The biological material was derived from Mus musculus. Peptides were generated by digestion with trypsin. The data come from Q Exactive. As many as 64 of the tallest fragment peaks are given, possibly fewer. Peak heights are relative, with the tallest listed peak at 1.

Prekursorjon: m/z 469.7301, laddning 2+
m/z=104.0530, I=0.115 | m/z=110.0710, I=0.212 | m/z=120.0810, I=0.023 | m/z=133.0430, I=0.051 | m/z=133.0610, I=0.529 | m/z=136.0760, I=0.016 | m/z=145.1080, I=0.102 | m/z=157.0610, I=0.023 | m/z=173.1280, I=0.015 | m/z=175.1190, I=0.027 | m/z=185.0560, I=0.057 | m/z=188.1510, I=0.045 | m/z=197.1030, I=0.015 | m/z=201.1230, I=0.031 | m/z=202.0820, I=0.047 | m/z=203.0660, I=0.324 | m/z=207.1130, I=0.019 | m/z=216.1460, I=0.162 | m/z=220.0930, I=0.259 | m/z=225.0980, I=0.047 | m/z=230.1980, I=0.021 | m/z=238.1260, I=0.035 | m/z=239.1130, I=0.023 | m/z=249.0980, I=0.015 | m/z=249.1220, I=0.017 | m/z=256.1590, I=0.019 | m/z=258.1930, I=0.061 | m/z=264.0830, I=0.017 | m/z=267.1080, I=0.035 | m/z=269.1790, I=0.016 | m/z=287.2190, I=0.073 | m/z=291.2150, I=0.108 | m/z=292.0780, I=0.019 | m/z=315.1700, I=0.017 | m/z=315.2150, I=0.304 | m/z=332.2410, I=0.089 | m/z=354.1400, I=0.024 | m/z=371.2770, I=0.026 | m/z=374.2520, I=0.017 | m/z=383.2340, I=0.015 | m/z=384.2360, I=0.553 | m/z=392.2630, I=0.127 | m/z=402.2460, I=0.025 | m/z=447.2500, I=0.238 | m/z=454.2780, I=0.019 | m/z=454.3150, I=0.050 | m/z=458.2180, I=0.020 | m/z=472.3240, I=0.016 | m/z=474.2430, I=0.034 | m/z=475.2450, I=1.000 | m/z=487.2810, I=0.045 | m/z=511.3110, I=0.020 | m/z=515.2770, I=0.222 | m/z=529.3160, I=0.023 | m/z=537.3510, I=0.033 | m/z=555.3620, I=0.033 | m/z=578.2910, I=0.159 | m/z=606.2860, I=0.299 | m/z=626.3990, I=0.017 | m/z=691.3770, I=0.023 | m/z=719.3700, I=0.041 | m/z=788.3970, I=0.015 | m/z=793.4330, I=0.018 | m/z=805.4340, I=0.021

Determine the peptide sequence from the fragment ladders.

Taking the precursor at m/z 469.7301 with its charge of 2+, we get a neutral mass of 937.446 Da.

b series (read from the N-terminus; start 1.007, a proton):
b1 216.1460: +215.1387 = A with the terminal +144.10
b2 315.2150: +99.0690 = V
b3 475.2450: +160.0300 = C(+57.02)
b4 606.2860: +131.0410 = M
b5 719.3700: +113.0840 = L/I
Final b -> MH+ less water: 201.07 = maybe N + S; order not shown

What the steps support is (+144.10)-AVC(+57.02)ML[gap 201.07]; they leave the rest open. L stands for leucine or isoleucine, which have the same mass.

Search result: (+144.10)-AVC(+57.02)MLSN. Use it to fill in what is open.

Gap 201.07 -> SN (201.075)
Its calculated mass is 937.448 Da, and the precursor gives 937.446.

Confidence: 99%
Marked peaks:
133.0610 → y1
220.0930 → y2
216.1460 → b1
315.2150 → b2
475.2450 → b3
606.2860 → b4
719.3700 → b5
202.0820 → y2-H2O
203.0660 → y2-NH3
315.1700 → y3-H2O
788.3970 → b6-H2O
188.1510 → a1
287.2190 → a2
447.2500 → a3
578.2910 → a4
691.3770 → a5
173.1280 → internal-LS-CO
201.1230 → internal-LS
264.0830 → internal-C(+57.02)M-CO
292.0780 → internal-C(+57.02)M
104.0530 → immonium M
133.0430 → immonium C(cam)
145.1080 → cleaved tag